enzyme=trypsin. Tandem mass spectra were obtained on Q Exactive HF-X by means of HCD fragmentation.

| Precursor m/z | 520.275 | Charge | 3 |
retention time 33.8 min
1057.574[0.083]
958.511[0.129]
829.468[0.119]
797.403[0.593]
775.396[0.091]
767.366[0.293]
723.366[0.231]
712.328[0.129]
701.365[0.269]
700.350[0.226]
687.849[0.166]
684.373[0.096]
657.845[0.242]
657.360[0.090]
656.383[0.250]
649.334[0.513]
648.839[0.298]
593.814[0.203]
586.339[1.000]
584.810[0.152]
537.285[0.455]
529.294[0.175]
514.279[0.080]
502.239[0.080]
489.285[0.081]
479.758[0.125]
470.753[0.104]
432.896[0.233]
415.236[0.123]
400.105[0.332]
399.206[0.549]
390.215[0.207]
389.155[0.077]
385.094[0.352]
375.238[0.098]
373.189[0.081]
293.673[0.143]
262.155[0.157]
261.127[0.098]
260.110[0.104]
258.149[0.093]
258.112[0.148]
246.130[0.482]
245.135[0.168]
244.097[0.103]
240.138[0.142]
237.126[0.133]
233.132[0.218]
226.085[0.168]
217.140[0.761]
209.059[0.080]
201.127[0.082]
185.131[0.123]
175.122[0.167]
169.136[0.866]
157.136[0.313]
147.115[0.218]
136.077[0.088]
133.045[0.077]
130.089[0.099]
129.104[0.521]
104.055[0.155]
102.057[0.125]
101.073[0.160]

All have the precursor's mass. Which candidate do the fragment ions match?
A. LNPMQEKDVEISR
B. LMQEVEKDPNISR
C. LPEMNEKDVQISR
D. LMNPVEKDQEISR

Selected: B, LMQEVEKDPNISR. Tally of matched b and y ions: 5 for A, 19 for B, 5 for C and 7 for D.

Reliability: confident
Interpreted peaks: immonium Q at 101.073, immonium E at 102.057, immonium M at 104.055, y1 at 175.122, int IS at 201.127, a2 at 217.140, int EK-H2O at 240.138, b2 at 245.135, int QE at 258.112, int EK at 258.149, int MQ at 260.110, y2 at 262.155, y5++ at 293.673, y3 at 375.238, int MQE at 389.155, y7++ at 415.236, y8-H2O++ at 470.753, y8++ at 479.758, y4 at 489.285, b4 at 502.239, y9++ at 529.294, y10-H2O++ at 584.810, y5 at 586.339, y10++ at 593.814, y11-H2O++ at 648.839, b11++ at 649.334, y11++ at 657.845, y6 at 701.365, y12++ at 723.366, y7 at 829.468, y8 at 958.511, y9 at 1057.574